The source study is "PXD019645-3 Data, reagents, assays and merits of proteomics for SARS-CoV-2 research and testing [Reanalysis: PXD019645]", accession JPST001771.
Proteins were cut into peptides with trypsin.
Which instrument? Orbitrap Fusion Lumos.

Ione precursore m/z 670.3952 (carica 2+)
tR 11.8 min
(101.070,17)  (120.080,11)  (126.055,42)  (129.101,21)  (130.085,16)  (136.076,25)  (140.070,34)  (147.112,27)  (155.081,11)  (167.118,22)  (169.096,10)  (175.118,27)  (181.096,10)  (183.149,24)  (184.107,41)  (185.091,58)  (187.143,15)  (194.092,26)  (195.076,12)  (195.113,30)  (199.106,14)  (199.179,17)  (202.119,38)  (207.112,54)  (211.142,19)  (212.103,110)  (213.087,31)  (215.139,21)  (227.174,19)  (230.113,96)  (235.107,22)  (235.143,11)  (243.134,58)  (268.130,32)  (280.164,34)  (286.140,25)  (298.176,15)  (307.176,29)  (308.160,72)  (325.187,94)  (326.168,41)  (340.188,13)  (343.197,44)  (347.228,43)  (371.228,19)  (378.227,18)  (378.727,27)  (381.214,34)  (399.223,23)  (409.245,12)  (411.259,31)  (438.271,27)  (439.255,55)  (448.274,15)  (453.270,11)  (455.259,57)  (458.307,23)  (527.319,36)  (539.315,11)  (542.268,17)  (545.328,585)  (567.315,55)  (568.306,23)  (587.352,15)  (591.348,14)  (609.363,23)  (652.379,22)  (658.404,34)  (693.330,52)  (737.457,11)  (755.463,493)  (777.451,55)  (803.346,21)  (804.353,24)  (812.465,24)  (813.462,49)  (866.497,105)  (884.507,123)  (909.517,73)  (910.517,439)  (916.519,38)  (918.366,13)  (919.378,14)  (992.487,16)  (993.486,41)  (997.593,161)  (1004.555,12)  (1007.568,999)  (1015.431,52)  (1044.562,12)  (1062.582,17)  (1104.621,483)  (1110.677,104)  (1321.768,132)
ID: QTILEPIPTSLK
ID confidence: 99%
Modifications: none
Matched intensity: 41%
Bond coverage: 8 of 11
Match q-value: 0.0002
Precursor neutral mass: 1338.776 Da
Residues whose order the peaks leave open: Q1-T2, P6-I7, S10-L11
Identified fragments: 101.070 is a1, 129.101 is y1-H2O, 130.085 is y1-NH3, 147.112 is y1, 202.119 is a2, 212.103 is b2-H2O, 213.087 is b2-NH3, 230.113 is b2, 268.130 is int(PTS-H2O), 286.140 is int(PTS), 325.187 is b3-H2O, 326.168 is b3-NH3, 340.188 is int(LEP), 343.197 is b3, 347.228 is y3, 399.223 is int(IPTS), 409.245 is int(PIPT), 438.271 is b4-H2O, 439.255 is b4-NH3, 448.274 is y4, 453.270 is int(ILEP), 527.319 is y5-H2O, 545.328 is y5, 567.315 is b5-H2O, 609.363 is int(PIPTSL), 737.457 is y7-H2O, 755.463 is y7, 777.451 is b7-H2O, 866.497 is y8-H2O, 884.507 is y8, 997.593 is y9, 1062.582 is b10-H2O, 1110.677 is y10